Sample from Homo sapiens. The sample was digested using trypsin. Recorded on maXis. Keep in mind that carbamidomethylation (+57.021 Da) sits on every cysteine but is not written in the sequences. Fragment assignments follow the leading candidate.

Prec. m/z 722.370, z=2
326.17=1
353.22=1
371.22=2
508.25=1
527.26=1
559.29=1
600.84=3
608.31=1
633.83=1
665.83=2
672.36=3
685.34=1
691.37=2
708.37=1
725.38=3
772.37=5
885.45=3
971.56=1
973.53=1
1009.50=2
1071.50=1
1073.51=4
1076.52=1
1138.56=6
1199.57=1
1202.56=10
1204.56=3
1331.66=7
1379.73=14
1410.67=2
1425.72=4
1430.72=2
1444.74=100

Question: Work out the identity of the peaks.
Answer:
b3-H2O: 353.22
b3: 371.22
y4-CH4SO: 508.25
b5: 559.29
y11-CH4SO++: 633.83
y11++: 665.83
b6: 672.36
y5: 685.34
y6: 772.37
y7: 885.45
y9: 1073.51
y10-CH4SO: 1138.56
y10: 1202.56

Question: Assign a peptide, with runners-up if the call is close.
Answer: LKEGMLSIM(ox)SYR
Probability correct: 0.99

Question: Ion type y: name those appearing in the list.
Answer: y5, y6, y7, y9, y10 and y11.

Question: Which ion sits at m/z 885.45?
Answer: It is y7 at m/z 885.45: the last 7 residues (LSIMSYR), charge 1+.

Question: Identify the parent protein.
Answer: Complement C5 (C5, P01031), residues 1049 to 1060.

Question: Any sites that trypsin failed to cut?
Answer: 1, after K2.